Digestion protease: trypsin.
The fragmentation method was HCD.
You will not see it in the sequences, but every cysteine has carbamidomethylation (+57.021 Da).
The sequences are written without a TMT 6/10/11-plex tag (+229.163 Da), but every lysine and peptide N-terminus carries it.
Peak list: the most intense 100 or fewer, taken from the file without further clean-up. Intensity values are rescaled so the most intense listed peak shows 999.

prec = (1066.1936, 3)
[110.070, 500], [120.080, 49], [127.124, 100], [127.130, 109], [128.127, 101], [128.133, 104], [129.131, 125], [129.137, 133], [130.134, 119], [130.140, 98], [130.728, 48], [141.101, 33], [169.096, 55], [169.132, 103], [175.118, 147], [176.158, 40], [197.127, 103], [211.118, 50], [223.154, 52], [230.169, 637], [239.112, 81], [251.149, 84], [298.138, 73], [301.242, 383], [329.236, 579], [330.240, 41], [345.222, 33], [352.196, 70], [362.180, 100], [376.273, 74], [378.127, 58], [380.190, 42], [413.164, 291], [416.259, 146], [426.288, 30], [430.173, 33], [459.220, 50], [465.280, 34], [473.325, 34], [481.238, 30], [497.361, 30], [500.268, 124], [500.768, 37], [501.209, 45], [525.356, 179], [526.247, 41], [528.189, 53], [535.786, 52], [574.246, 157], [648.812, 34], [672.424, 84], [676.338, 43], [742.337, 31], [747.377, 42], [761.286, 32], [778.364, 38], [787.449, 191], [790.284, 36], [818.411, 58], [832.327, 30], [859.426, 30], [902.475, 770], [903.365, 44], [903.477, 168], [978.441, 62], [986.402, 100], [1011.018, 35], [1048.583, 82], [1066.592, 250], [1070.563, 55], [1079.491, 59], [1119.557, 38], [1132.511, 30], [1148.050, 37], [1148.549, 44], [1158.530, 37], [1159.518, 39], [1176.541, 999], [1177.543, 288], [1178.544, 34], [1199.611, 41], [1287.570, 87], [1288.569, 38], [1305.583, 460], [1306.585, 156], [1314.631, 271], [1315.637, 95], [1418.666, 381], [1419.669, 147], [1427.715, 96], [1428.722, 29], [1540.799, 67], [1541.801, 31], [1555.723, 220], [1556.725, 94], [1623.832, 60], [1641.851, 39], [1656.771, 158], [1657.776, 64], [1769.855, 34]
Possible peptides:
- VPVFDDPAEDLLTHLEPTCAAMEAAVR 0.99
Modifications: only the fixed ones | Chemical formula: C137[13C]4H223N34[15N]O45S2 | Calculated monoisotopic mass: 3195.5783 Da | Error: -6.1 ppm | Cleavages seen: 23 of 26 | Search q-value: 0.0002 | Neutral mass: 3195.559 Da | Order taken from the database: P7-A8, M22-E23, A25-V26
Peaks accounted for: 110.07 (immonium H) | 120.08 (immonium F) | 127.12 (reporter ion) | 127.13 (reporter ion) | 128.13 (reporter ion) | 128.13 (reporter ion) | 129.13 (reporter ion) | 129.14 (reporter ion) | 130.13 (reporter ion) | 130.14 (reporter ion) | 141.10 (int PA-CO) | 169.10 (int PA) | 169.13 (int PV-CO) | 175.12 (y1) | 197.13 (int PV) | 211.12 (int TH-CO) | 223.15 (int HL-CO) | 230.17 (intact tag) | 239.11 (int TH) | 251.15 (int HL) | 298.14 (int PAE) | 301.24 (a1) | 329.24 (b1) | 330.24 (b1 M+1) | 345.22 (y3) | 352.20 (int LTH) | 362.18 (int HLE-H2O) | 378.13 (int FDD) | 380.19 (int HLE) | 413.16 (int DPAE) | 416.26 (y4) | 426.29 (b2) | 430.17 (int PTCA) | 459.22 (int PVFD) | 465.28 (int LLTH) | 481.24 (int THLE) | 497.36 (a3) | 501.21 (int PTCAA) | 525.36 (b3) | 526.25 (int PAEDL) | 574.25 (int PVFDD) | 672.42 (b4) | 676.34 (y6) | 747.38 (y7) | 778.36 (y14^2) | 787.45 (b5) | 818.41 (y8) | 902.48 (b6) | 903.48 (b6 M+1) | 978.44 (y9) | 1011.02 (b16^2) | 1070.56 (b8) | 1079.49 (y10) | 1148.05 (y21^2) | 1148.55 (y21^2 M+1) | 1158.53 (y11-H2O) | 1159.52 (y11-NH3) | 1176.54 (y11) | 1177.54 (y11 M+1) | 1178.54 (y11 M+2) | 1199.61 (b9) | 1287.57 (y12-H2O) | 1288.57 (y12-H2O M+1) | 1305.58 (y12) | 1306.59 (y12 M+1) | 1314.63 (b10) | 1315.64 (b10 M+1) | 1418.67 (y13) | 1419.67 (y13 M+1) | 1427.72 (b11) | 1428.72 (b11 M+1) | 1540.80 (b12) | 1541.80 (b12 M+1) | 1555.72 (y14) | 1556.73 (y14 M+1) | 1623.83 (b13-H2O) | 1641.85 (b13) | 1656.77 (y15) | 1657.78 (y15 M+1) | 1769.86 (y16)